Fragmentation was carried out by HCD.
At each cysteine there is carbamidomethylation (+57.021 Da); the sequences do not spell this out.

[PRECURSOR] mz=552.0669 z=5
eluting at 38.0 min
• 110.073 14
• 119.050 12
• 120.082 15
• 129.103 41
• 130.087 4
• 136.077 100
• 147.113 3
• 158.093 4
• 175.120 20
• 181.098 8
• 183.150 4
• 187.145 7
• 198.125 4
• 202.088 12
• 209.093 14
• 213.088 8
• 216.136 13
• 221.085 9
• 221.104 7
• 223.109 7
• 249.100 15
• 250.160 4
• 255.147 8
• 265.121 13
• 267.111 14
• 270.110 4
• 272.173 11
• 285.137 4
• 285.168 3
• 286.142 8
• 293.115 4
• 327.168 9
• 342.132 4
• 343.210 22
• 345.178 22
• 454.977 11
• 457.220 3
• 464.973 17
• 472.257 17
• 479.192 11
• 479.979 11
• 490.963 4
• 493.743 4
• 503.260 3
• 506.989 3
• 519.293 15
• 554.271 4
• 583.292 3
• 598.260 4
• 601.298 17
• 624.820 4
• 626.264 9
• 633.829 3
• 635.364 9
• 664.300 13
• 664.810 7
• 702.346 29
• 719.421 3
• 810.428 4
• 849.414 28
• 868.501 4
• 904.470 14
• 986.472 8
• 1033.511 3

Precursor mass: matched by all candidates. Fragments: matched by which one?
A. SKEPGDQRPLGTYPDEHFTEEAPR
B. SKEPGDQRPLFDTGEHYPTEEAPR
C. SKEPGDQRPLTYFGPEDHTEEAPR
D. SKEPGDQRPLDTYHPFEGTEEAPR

Answer A: SKEPGDQRPLGTYPDEHFTEEAPR. Matching b and y ions: 13 for A, 8 for B, 8 for C and 8 for D.

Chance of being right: 99%
Annotated peaks:
mz,ion
136.077,immonium Y
702.346,y6
849.414,y7
345.178,b3
343.210,y3
175.120,y1
601.298,y5
472.257,y4
249.100,internal EH-H2O
120.082,immonium F
110.073,immonium H
267.111,internal EH
664.300,y11(2+)
265.121,internal TY
216.136,b2
272.173,y2
479.192,internal PDEH
327.168,b3-H2O
626.264,internal PDEHF
255.147,y2-NH3
986.472,y8
213.088,internal PD
342.132,internal PDE
270.110,internal PGD
198.125,b2-H2O
554.271,internal PGDQR
493.743,y8(2+)
158.093,y1-NH3
285.137,internal HF
624.820,b12-H2O(2+)
633.829,b12(2+)
285.168,internal QR
583.292,y5-H2O
457.220,internal GDQR